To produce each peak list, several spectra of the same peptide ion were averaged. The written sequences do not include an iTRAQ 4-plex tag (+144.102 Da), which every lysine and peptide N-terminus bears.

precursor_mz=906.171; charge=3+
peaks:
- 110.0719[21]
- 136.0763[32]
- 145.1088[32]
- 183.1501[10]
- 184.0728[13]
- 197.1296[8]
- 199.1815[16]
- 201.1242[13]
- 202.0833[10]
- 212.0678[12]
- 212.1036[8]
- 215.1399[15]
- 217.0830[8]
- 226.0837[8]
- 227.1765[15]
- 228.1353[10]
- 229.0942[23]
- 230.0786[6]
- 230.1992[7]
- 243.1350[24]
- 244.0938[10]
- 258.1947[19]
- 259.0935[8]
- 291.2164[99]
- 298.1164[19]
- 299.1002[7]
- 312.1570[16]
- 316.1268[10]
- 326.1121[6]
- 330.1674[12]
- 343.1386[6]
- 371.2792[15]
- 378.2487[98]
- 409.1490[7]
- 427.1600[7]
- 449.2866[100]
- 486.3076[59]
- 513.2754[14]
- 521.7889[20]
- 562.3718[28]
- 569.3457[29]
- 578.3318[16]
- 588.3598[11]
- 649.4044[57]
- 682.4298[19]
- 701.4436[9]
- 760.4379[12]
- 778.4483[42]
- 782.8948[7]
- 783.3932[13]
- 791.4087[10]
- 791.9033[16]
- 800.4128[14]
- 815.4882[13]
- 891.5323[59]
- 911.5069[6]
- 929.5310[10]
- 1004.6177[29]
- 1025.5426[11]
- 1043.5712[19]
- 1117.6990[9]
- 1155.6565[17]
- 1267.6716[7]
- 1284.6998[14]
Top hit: ILDTLNNNLENNSLILESIASK
Chance of being right: 99%
Elemental formula: C112[13C]6H202N30[15N]2O40
Matched intensity: 77%
Backbone bonds with an ion: 14 of 21
Stretches of unproven order: T4-L9, N11-S13
Fragment matches:
145.1088: intact tag
184.0728: internal NS-H2O
197.1296: internal TL-H2O
199.1815: internal LI-CO
201.1242: internal SL
202.0833: internal NS
215.1399: internal TL
217.0830: internal DT
226.0837: internal EN-H2O
227.1765: internal LI
228.1353: internal LN
229.0942: internal NN
230.1992: a1
243.1350: internal LE
244.0938: internal EN
258.1947: b1
291.2164: y1
298.1164: internal NNS-H2O
312.1570: internal LDT-H2O
316.1268: internal NNS
330.1674: internal LDT
343.1386: internal NNN
371.2792: b2
378.2487: y2
449.2866: y3
486.3076: b3
562.3718: y4
569.3457: b4-H2O
649.4044: y5
682.4298: b5-H2O
760.4379: y6-H2O
778.4483: y6
891.5323: y7
911.5069: b7-NH3
1004.6177: y8
1025.5426: b8-NH3
1117.6990: y9
1155.6565: b9
1267.6716: b10-NH3
1284.6998: b10

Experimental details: The sample material stems from Plasmodium falciparum. Fragmentation: HCD.